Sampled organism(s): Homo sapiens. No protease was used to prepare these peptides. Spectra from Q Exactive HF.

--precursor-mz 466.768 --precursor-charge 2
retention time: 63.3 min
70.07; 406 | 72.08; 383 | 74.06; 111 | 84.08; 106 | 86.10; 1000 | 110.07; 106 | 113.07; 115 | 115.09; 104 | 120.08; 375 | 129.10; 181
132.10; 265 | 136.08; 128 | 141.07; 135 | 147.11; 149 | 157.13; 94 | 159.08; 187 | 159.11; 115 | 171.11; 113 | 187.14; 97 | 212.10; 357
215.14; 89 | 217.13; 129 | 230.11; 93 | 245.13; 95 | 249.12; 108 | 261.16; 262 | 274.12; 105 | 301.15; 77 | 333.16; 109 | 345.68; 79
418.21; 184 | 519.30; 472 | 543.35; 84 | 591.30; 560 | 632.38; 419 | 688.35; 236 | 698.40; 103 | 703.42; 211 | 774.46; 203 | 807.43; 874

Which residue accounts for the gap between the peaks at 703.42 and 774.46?
Peak-to-peak difference 71.04; matches alanine (A), residue mass 71.04.

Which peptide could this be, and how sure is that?
GTAALGCLVK
Match probability: 99%

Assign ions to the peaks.
immonium V 72.08
immonium T 74.06
immonium K-NH3 84.08
immonium L/I 86.10
y(1)-H2O 129.10
b(2)-H2O 141.07
y(1) 147.11
b(2) 159.08
internal LG 171.11
b(3)-H2O 212.10
b(3) 230.11
internal LGC 274.12
b(4) 301.15
y(5) 519.30
y(6) 632.38
y(7) 703.42
y(8) 774.46

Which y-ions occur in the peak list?
y1, y5, y6, y7 and y8.

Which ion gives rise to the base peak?
m/z 86.10 represents immonium L/I, namely the immonium ion of leucine or isoleucine.